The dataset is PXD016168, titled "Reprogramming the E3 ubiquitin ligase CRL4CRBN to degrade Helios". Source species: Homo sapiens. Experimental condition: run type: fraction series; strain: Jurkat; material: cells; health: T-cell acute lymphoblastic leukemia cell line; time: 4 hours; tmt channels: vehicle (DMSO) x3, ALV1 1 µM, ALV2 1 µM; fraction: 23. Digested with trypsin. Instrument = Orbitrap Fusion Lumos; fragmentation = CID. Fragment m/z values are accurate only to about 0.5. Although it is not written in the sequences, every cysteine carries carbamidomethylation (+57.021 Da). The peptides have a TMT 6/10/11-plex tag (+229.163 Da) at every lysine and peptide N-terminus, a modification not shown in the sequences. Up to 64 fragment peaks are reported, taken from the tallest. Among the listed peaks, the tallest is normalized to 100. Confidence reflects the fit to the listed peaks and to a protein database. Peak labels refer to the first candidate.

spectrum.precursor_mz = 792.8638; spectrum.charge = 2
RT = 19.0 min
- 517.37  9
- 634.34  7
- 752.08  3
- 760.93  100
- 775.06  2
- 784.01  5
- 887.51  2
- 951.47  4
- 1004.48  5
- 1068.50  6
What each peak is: y4 517.37, y8 951.47, b3 +ECD 634.34, b7 1068.50, p-H2O 2+ 784.01
Potential peptides:
- ECDTM(ox)ADTLQR [60%]
Neutral mass: 1583.713 Da